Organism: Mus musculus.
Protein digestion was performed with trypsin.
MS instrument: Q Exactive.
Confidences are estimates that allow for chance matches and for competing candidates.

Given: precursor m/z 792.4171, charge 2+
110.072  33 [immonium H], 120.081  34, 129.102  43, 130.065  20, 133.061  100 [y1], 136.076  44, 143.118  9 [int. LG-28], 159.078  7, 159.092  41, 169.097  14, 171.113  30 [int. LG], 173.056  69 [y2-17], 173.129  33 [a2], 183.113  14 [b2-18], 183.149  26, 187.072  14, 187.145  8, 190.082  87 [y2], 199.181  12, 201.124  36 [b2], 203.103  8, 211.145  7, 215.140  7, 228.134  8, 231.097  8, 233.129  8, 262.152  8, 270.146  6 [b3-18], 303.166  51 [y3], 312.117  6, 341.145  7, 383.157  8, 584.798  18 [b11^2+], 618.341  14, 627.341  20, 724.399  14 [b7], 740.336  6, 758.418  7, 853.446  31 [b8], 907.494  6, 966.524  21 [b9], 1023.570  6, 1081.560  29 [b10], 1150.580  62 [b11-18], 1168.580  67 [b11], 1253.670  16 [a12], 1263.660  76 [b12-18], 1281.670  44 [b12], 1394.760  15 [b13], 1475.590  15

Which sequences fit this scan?
LSSSIVHEIDSILGN (0.99)

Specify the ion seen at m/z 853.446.
The peak at m/z 853.446 belongs to b8, i.e. the first 8 residues (LSSSIVHE), charge 1+.

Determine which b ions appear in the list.
b2, b7, b8, b9, b10, b11, b12 and b13.